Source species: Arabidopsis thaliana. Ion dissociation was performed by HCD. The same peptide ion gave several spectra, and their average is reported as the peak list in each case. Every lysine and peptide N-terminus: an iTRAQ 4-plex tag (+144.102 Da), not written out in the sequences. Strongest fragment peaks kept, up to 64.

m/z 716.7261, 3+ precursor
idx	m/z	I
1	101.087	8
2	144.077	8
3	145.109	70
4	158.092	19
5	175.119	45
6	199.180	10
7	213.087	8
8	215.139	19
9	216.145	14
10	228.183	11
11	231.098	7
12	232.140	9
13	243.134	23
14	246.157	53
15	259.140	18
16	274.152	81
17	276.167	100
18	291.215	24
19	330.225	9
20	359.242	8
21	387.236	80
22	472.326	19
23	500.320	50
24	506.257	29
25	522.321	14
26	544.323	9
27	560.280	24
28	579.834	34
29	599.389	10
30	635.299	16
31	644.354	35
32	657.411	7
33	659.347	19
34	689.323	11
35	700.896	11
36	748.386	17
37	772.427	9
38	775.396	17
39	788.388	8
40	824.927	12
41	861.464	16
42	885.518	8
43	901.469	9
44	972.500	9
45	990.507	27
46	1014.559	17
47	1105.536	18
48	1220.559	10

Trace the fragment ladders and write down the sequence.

The precursor has m/z 716.7261 and charge 3+, which gives a neutral mass of 2147.156 Da.

Series: y; read from: C-terminus; start: water plus a proton (19.018):
y1 175.119: +156.101 = R
y2 276.167: +101.048 = T
y4 506.257: +230.090 = a mass that would fit E + T, or M + V
y5 635.299: +129.042 = E
y6 748.386: +113.087 = L/I
y7 861.464: +113.078 = L/I
y8 990.507: +129.043 = E
y9 1105.536: +115.029 = D
y10 1220.559: +115.023 = D
MH+ minus the last y ion: 927.60 = a gap that this step does not resolve

b series, N-terminal end first, starting from the mass of a proton (1.007):
b1 274.152: +273.145 = E with the terminal +144.10
b2 387.236: +113.084 = L/I
b3 500.320: +113.084 = L/I
b4 599.389: +99.069 = V

Across the two ladders, b 599.389 to the complement of y 1220.559: 329.22 = a mass that would fit G + K(+144.10)

Reading, N- to C-terminus: ELLV(329.22 Da)DDELLE(230.090 Da)TR (unresolved stretches are given as masses). I and L are not distinguished.

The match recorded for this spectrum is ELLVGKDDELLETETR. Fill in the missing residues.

329.22: GK[iTRAQ4plex], 329.218 by calculation
230.090: TE, 230.090 by calculation
Whole peptide: calculated 2147.157 Da, measured 2147.156.

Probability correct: 0.99
Assigned peaks:
y2 276.167
b1 274.152
b2 387.236
tag ion 145.109
a1 246.157
b3 500.320
y1 175.119
b9²⁺ 644.354
b8²⁺ 579.834
y4 506.257
y8 990.507
GKDD internal 560.280
EL internal 243.134
a3 472.326
EL-CO internal 215.139
y1-NH3 158.092
y2-NH3 259.140
y9 1105.536
y12²⁺ 775.396
y6 748.386
y7 861.464
y5 635.299
b7²⁺ 522.321
y13²⁺ 824.927
b10²⁺ 700.896
b4 599.389
y10 1220.559
y8-H2O 972.500
GK internal 330.225
VGKD internal 544.323
ET-H2O internal 213.087
a2 359.242
ET internal 231.098